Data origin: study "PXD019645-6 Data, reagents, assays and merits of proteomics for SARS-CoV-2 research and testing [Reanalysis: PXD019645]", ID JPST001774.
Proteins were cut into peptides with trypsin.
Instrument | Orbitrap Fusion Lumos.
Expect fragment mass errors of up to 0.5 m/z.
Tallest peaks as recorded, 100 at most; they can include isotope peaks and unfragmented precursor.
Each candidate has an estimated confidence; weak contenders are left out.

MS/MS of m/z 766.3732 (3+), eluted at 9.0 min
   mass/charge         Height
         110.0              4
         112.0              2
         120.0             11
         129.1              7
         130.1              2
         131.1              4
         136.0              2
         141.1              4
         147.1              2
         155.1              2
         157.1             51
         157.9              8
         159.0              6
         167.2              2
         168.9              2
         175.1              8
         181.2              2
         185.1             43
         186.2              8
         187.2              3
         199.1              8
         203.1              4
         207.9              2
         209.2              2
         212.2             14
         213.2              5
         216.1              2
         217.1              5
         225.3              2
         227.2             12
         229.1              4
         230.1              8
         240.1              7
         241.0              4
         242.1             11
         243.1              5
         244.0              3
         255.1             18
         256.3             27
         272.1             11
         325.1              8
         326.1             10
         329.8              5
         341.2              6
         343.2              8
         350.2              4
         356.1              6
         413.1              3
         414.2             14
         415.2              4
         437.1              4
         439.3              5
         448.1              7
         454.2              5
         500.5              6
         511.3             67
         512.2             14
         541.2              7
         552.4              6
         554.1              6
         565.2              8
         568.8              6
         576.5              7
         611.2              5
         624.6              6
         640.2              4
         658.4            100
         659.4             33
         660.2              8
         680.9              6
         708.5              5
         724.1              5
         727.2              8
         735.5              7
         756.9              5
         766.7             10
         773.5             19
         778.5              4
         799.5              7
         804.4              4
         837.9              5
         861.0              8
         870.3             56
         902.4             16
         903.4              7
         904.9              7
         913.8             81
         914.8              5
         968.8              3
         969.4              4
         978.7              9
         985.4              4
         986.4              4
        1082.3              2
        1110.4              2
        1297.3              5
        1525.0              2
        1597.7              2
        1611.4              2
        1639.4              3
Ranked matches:
#1 LAGTESPVREEPEEDFPAAPR (confidence 99%)
Mods: none
Elemental formula: C99H153N27O36
Monoisotopic mass: 2296.0972 Da
Matched intensity: 62%
Measured neutral mass: 2296.098 Da
Order not shown by the fragments: L1-A2, T4-E5, P7-E13
Peak annotations: 120.0 (imm. F), 157.1 (a2 or y1-H2O), 175.1 (y1), 185.1 (b2), 242.1 (b3), 255.1 (y2-NH3), 256.3 (y5++), 272.1 (y2), 326.1 (y3-NH3), 329.8 (y6++), 343.2 (y3 or b4), 414.2 (y4), 415.2 (y4 isotope), 454.2 (b5-H2O), 511.3 (y5), 512.2 (y5 isotope), 541.2 (b6-H2O), 658.4 (y6), 659.4 (y6 isotope), 773.5 (y7), 870.3 (y15++), 902.4 (y8), 903.4 (y8 isotope), 913.8 (y16++)